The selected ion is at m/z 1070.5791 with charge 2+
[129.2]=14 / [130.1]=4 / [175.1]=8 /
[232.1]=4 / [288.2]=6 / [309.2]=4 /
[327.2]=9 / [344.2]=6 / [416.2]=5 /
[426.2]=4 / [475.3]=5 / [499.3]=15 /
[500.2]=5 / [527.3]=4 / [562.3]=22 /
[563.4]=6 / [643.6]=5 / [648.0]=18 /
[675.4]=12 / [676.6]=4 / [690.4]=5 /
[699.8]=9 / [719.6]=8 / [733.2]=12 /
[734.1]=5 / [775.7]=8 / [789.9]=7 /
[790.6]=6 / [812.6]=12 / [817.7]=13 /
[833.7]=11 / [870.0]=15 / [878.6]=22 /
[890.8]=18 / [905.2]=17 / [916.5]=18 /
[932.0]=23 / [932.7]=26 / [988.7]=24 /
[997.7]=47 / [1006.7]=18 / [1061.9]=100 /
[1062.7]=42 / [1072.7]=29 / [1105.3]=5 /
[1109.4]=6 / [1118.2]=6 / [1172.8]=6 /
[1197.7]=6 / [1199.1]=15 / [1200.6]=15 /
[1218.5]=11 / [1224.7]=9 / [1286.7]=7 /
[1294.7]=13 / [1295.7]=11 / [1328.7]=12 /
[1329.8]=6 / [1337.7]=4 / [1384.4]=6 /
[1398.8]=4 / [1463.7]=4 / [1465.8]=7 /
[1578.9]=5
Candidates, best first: {"FEREQLLGVQQHLSNTLK": "firm"}
Calculated monoisotopic mass: 2139.1437 Da; Precursor mass error: -0.0 ppm; Bond coverage: 10 of 17; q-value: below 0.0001; From protein: Cytospin-A (Specc1l, Q2KN98); Location: 505-522; Organism: Mus musculus; Observed mass: 2139.144 Da; Order taken from the database: F1-E2, R3-Q5, G8-V9, L13-S14, T16-K18
Matched peaks:
1061.9,precursor-H2O++
1072.7,b9+
932.7,y16++
562.3,b4+ or y5+
916.5,b7+
890.8,b15++
1200.6,b10+
129.2,y1-H2O+
675.4,y6+
812.6,y7+
1328.7,b11+
833.7,b14++
1224.7,y11+
1465.8,b12+
1329.8,b11+ 13C
344.2,y3-NH3+
475.3,y4+
690.4,b5+
416.2,b3-NH3+
1337.7,y12+
676.6,y6+ 13C

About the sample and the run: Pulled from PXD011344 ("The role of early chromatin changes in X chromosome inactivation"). The sample comes from Mus musculus. The study examines the order of chromatin and transcription changes during X chromosome loss of activity, induced by doxycycline-driven Xist expression in female mouse embryonic stem cells. To find HDAC3 interaction partners, anti-FLAG immunoprecipitations from endogenously 3xFLAG-tagged HDAC3 cells were compared with untagged parental cells by label-free mass spectrometry, in five replicates each. Experimental condition: strain: TX1072 female embryonic stem cell line or derived clone; material: embryonic stem cell nuclear extract; extract: anti-FLAG immunoprecipitation, on-bead digest. Cleavage enzyme: trypsin. Instrument: Orbitrap Fusion; fragmentation: HCD. Fragment m/z values are accurate only to about 0.5.